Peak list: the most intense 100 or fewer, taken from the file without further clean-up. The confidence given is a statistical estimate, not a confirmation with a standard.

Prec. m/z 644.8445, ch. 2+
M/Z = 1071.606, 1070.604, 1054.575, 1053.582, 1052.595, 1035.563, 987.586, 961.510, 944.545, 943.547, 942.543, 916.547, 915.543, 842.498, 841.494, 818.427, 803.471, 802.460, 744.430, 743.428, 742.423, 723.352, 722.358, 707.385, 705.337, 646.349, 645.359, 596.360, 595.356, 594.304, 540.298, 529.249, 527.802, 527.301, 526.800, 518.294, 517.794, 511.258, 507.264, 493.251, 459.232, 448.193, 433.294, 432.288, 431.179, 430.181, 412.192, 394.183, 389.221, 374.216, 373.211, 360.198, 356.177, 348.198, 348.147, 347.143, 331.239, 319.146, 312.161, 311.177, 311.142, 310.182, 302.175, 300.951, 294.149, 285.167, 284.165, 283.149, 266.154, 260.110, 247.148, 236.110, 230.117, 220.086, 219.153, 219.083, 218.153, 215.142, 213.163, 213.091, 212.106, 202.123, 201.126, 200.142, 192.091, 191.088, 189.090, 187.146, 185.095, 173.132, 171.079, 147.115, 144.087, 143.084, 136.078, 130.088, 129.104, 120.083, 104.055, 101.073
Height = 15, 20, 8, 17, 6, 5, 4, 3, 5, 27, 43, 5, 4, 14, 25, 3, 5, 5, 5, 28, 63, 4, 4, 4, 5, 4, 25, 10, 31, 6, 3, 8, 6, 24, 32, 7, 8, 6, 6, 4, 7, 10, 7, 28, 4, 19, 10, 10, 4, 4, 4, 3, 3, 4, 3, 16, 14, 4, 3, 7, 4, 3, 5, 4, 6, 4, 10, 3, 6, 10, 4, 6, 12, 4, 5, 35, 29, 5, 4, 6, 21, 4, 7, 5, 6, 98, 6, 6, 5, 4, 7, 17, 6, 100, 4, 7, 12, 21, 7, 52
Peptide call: SMQTVFYTIAK
How sure: 0.99
Runners-up: none close
Formula: C59H93N13O17S; From protein: Isoleucine--tRNA ligase (ileS, A0A1D2JR27); Position in protein: 738-748; Species: Brochothrix thermosphacta
Peak labels: 147.115 (y1) | 218.153 (y2) | 331.239 (y3) | 432.288 (y4) | 595.356 (y5) | 742.423 (y6) | 841.494 (y7) | 942.543 (y8) | 1070.604 (y9) | 219.083 (b2) | 347.143 (b3) | 448.193 (b4) | 129.104 (y1-H2O) | 130.088 (y1-NH3) | 200.142 (y2-H2O) | 201.126 (y2-NH3) | 1052.595 (y9-H2O) | 1053.582 (y9-NH3) | 526.800 (y9-H2O(2+)) | 430.181 (b4-H2O) | 529.249 (b5-H2O) | 191.088 (a2) | 319.146 (a3) | 187.146 (internal TI-CO) | 202.123 (internal QT-CO) | 212.106 (internal QT-H2O) | 215.142 (internal TI) | 219.153 (internal VF-CO) | 230.117 (internal QT) | 247.148 (internal VF) | 260.110 (internal MQ) | 283.149 (internal FY-CO) | 311.142 (internal FY) | 348.198 (internal TVF) | 394.183 (internal FYT-H2O) | 412.192 (internal FYT) | 101.073 (Q immonium) | 104.055 (M immonium) | 120.083 (F immonium) | 136.078 (Y immonium) | 192.091 (a2+i) | 220.086 (b2+i) | 348.147 (b3+i) | 433.294 (y4+i) | 527.301 (y9-H2O(2+)+i) | 527.802 (y9-H2O(2+)+2i) | 596.360 (y5+i) | 743.428 (y6+i) | 744.430 (y6+2i) | 842.498 (y7+i) | 943.547 (y8+i) | 944.545 (y8+2i) | 1071.606 (y9+i)

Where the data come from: The sample: material: bacterial cells; medium: meat simulation medium; time: exponential growth phase. For digestion, trypsin was used. The measurements used Q Exactive HF-X as the mass spectrometer and HCD for fragmentation.